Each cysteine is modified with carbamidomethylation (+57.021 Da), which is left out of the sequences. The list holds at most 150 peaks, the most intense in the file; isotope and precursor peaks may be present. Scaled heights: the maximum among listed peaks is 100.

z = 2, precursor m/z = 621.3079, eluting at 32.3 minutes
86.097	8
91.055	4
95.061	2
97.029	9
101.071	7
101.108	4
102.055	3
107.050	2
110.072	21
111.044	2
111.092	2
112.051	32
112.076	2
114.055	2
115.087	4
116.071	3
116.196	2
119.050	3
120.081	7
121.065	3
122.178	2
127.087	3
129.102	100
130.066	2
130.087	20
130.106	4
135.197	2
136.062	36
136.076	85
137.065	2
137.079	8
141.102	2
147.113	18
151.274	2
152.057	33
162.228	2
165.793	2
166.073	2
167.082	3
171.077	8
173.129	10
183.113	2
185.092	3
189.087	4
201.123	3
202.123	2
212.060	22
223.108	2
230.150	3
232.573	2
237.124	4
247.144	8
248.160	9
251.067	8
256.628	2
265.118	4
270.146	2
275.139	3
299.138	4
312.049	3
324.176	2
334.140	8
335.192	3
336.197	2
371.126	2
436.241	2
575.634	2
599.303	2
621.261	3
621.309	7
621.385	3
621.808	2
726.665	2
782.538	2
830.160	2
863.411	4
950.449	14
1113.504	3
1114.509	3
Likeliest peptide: KYSTYYTSTK
Chance of being right: 0.99
Other contenders: n/a
Mods: none; Explained intensity: 47%; Stretches of unproven order: T4-Y5
Peak annotations:
* 101.108 = a(1)
* 129.102 = y(1)-H2O
* 130.087 = y(1)-NH3
* 130.106 = y(1)-H2O iso1
* 136.076 = imm Y
* 137.079 = imm Y iso1
* 147.113 = y(1)
* 230.150 = y(2)-H2O
* 248.160 = y(2)
* 275.139 = b(2)-NH3
* 335.192 = y(3)
* 436.241 = y(4)
* 599.303 = y(5)
* 621.309 = p++
* 621.808 = p++ iso1
* 863.411 = y(7)
* 950.449 = y(8)
* 1113.504 = y(9)
* 1114.509 = y(9) iso1

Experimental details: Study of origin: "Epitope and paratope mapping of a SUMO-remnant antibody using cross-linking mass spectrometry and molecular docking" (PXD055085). Recorded for this sample: material: purified SUMO-remnant antibody; dose: 1 µg antibody; extract: LysC digest. Precursor fragmentation: HCD.